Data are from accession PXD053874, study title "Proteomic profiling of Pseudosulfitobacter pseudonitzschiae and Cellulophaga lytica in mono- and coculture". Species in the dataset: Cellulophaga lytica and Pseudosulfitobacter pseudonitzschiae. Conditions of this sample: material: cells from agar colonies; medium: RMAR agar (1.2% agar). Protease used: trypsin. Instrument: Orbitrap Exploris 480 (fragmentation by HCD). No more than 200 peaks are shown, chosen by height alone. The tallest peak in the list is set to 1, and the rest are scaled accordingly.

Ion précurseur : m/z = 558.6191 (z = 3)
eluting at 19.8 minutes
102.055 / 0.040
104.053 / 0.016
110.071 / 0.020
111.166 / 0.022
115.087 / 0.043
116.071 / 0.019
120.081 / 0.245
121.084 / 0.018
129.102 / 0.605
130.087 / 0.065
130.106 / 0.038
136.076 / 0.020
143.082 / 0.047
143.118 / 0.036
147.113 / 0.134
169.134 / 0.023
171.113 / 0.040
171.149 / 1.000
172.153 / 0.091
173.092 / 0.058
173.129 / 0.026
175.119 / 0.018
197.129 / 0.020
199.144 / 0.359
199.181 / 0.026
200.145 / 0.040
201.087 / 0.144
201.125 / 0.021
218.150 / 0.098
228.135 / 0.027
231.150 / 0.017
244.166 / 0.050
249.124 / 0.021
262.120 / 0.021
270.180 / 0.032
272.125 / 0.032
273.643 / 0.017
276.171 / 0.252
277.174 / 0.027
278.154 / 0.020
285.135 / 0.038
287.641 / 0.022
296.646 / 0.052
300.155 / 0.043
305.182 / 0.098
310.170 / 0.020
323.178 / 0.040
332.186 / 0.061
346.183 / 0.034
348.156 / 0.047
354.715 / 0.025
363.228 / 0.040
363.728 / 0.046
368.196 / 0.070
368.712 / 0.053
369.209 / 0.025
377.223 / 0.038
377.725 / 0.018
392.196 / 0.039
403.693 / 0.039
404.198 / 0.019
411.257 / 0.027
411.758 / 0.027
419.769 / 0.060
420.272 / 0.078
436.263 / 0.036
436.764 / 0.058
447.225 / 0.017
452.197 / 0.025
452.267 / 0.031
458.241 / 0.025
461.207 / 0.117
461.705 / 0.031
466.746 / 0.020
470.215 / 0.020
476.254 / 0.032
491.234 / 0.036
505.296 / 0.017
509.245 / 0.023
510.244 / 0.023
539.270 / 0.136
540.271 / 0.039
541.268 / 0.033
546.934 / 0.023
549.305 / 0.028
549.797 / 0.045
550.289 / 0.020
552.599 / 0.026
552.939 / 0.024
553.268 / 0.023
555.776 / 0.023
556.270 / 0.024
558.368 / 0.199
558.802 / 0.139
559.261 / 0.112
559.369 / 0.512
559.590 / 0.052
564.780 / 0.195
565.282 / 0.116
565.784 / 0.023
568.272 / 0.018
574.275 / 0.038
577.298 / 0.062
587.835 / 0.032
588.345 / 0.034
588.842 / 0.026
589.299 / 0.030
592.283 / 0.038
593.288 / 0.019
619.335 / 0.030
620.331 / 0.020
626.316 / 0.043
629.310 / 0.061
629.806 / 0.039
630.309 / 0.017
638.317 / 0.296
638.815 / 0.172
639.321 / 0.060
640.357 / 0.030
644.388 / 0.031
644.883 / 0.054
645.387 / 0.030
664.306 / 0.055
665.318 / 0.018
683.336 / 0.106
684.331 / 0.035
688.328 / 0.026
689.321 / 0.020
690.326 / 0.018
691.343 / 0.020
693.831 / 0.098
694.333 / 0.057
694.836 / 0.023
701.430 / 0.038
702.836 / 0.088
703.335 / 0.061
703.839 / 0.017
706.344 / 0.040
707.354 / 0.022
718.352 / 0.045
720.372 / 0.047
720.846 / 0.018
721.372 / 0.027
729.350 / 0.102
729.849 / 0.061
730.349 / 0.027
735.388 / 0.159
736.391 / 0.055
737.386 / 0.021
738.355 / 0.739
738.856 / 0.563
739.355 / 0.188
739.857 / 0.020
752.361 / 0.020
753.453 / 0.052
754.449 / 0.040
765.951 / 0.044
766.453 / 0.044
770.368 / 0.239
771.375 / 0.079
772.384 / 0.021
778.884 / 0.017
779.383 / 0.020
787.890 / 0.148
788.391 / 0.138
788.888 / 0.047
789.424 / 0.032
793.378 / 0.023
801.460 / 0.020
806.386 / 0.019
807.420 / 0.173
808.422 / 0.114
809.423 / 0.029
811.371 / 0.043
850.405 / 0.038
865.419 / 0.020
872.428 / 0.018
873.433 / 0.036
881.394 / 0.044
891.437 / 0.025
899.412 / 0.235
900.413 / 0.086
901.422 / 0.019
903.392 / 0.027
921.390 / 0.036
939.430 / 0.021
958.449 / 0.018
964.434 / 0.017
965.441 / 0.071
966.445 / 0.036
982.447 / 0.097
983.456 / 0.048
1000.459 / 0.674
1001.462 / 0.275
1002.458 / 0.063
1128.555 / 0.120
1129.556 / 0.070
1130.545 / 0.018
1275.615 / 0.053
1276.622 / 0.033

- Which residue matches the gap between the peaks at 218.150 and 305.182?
  The gap is 87.032, which matches serine (S), residue mass 87.032.

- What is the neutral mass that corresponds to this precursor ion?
  (m/z − 1.00728) × 3 = 1672.835 Da.

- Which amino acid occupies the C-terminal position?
  Lysine (K)

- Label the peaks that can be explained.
    102.055 E immonium
  120.081 F immonium
  121.084 F immonium isotope
  129.102 y1-H2O
  130.087 y1-NH3
  130.106 y1-H2O isotope
  143.118 internal-VA-CO
  147.113 y1
  171.113 internal-VA
  171.149 a2
  172.153 a2 isotope
  173.092 internal-AE-CO
  199.144 b2
  201.087 internal-AE
  201.125 y2-NH3
  218.150 y2
  270.180 b3
  276.171 internal-FK
  277.174 internal-FK isotope
  300.155 internal-VAE
  305.182 y3
  348.156 internal-AEF
  447.225 internal-VAEF
  476.254 internal-AEFK
  555.776 y11-H2O++
  556.270 y11-NH3++
  564.780 y11++
  565.282 y11++ isotope
  565.784 y11++ 2nd isotope
  626.316 y6
  629.310 y12-H2O++
  629.806 y12-H2O++ isotope
  630.309 y12-H2O++ 2nd isotope
  638.317 y12++
  638.815 y12++ isotope
  639.321 y12++ 2nd isotope
  683.336 y7
  693.831 y13-H2O++
  694.333 y13-H2O++ isotope
  694.836 y13-H2O++ 2nd isotope
  702.836 y13++
  703.335 y13++ isotope
  703.839 y13++ 2nd isotope
  729.350 y14-H2O++
  729.849 y14-H2O++ isotope
  730.349 y14-H2O++ 2nd isotope
  738.355 y14++
  738.856 y14++ isotope
  739.355 y14++ 2nd isotope
  739.857 y14++ 3rd isotope
  752.361 y8-H2O
  770.368 y8
  771.375 y8 isotope
  772.384 y8 2nd isotope
  778.884 y15-H2O++
  779.383 y15-NH3++
  787.890 y15++
  788.391 y15++ isotope
  788.888 y15++ 2nd isotope
  881.394 y9-H2O
  899.412 y9
  900.413 y9 isotope
  901.422 y9 2nd isotope
  982.447 y10-H2O
  983.456 y10-H2O isotope
  1000.459 y10
  1001.462 y10 isotope
  1002.458 y10 2nd isotope
  1128.555 y11
  1129.556 y11 isotope
  1275.615 y12
  1276.622 y12 isotope

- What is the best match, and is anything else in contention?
  * VVAEFKTESGSSFSAK (99%)
Probably co-isolated: ARSGYEFFEKDGNR, charge 3, m/z 559.27; its peaks: y1 175.119, y3 346.183, y4 461.207, b6 664.306, y6 718.352, b7 811.371, y7 865.419, b8 958.449